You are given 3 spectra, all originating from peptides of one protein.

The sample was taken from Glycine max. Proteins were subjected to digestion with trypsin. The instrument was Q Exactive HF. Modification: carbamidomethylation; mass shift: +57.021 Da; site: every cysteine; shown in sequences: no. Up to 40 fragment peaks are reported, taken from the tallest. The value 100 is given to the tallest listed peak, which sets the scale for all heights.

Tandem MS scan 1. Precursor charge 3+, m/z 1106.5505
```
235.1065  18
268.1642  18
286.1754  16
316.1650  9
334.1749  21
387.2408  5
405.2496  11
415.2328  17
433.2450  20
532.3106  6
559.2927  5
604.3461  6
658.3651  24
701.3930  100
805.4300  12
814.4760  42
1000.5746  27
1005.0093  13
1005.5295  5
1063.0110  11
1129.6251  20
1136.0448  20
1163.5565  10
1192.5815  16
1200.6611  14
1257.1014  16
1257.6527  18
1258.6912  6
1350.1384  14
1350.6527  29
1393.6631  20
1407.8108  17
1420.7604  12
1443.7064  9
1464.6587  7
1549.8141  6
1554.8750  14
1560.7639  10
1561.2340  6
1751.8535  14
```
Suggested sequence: VVSFVSWELFDEQSDEYKESVLPASVTAR (confidence 99%)
Peaks accounted for: int. SF (235.1065), b3-H2O+ (268.1642), b3+ (286.1754), int. VSF-H2O (316.1650), int. VSF (334.1749), a4+ (405.2496), b4-H2O+ (415.2328), b4+ (433.2450), b5+ (532.3106), y6+ (604.3461), y7+ (701.3930), b7+ (805.4300), y8+ (814.4760), y10+ (1000.5746), y18++ (1005.0093), y11+ (1129.6251), y20++ (1136.0448), y21++ (1192.5815), y22++ (1257.1014), y23++ (1350.1384), y24++ (1393.6631), y13+ (1420.7604), y14+ (1549.8141), y16+ (1751.8535)

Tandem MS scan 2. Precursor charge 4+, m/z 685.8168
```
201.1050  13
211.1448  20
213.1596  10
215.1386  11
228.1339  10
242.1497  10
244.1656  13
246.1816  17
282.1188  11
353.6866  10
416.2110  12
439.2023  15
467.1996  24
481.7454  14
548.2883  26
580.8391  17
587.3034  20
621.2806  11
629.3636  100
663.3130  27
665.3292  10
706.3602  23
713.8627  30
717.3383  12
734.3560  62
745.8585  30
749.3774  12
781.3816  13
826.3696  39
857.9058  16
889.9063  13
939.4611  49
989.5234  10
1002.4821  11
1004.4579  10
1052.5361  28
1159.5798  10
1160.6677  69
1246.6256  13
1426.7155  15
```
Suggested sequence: ANSGHPGLPMGCAPM(ox)GHILYDEIMR (confidence 99%)
Peaks accounted for: int. LP (211.1448), int. SGH (282.1188), b9++ (416.2110), a5+ (439.2023), b5+ (467.1996), y4+ (548.2883), b7+ (621.2806), y5+ (663.3130), a8+ (706.3602), y12-CH4SO++ (713.8627), b8-NH3+ (717.3383), b8+ (734.3560), y12++ (745.8585), y13-CH4SO++ (749.3774), y13++ (781.3816), y6+ (826.3696), y15-CH4SO++ (857.9058), y15++ (889.9063), y7+ (939.4611), y8+ (1052.5361), y10+ (1246.6256), y12-CH4SO+ (1426.7155)

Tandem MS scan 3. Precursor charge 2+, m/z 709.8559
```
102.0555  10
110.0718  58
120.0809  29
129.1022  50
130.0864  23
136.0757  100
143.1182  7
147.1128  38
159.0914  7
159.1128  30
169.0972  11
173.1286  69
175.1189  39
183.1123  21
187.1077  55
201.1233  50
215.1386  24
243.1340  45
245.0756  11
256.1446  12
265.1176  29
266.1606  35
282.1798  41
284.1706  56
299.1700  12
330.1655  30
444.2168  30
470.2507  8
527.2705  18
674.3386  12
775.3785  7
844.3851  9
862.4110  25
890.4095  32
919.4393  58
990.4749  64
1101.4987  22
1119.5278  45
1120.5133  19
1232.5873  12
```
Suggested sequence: VSIEAGSTFGWHK (confidence 99%)
Peaks accounted for: E immonium (102.0555), H immonium (110.0718), F immonium (120.0809), y1-H2O+ (129.1022), y1-NH3+ (130.0864), y1+ (147.1128), W immonium (159.0914), a2+ (159.1128), b2-H2O+ (169.0972), int. SI-CO (173.1286), int. SI-H2O (183.1123), b2+ (187.1077), int. SI (201.1233), int. IE-CO (215.1386), int. IE (243.1340), y2-H2O+ (266.1606), b3-H2O+ (282.1798), y2+ (284.1706), int. SIE (330.1655), y3+ (470.2507), y4+ (527.2705), y5+ (674.3386), y6+ (775.3785), y7+ (862.4110), y8+ (919.4393), y9+ (990.4749), y10-H2O+ (1101.4987), y10+ (1119.5278), y11+ (1232.5873)

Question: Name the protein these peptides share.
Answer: transketolase (LOC100781676, I1LFG4).

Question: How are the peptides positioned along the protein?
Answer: ANSGHPGLPMGCAPMGHILYDEIMR (100-124), VVSFVSWELFDEQSDEYKESVLPASVTAR (659-687), VSIEAGSTFGWHK (688-700).

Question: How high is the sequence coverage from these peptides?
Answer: Sequence coverage is 9% (67 of 742 residues).